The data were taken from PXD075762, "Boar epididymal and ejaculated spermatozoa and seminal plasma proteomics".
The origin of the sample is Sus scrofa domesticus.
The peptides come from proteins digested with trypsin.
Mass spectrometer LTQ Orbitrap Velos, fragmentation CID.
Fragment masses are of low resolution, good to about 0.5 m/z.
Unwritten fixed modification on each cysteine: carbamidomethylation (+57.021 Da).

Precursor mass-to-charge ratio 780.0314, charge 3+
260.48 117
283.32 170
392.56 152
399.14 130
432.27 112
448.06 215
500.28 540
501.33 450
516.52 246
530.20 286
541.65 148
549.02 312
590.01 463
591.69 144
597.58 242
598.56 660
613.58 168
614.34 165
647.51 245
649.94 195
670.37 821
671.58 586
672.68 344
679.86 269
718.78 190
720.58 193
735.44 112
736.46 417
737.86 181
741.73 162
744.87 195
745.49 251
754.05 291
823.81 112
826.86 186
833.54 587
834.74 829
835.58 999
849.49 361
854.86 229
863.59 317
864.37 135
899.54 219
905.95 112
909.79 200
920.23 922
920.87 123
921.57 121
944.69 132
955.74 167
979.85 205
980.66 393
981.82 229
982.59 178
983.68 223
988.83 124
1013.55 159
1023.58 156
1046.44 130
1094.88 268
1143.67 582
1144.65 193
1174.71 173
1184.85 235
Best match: DSH[+15.9949]HPASSFNVYFYGIPQGAK, 0.25; else DSHH[+15.9949]PASSFNVYFYGIPQGAK, 0.25; else DSHHP[+15.9949]ASSFNVYFYGIPQGAK, 0.20; else other, 0.30
Ions assigned for the leading candidate:
  500.28 y5
  549.02 b10^2+
  598.56 b11^2+
  613.58 y6
  670.37 y7
  679.86 b12^2+
  833.54 y8
  834.74 b14^2+
  863.59 b15^2+
  920.23 b16^2+
  980.66 y9
  981.82 y9 iso1
  1023.58 b18-H2O^2+
  1143.67 y10
  1144.65 y10 iso1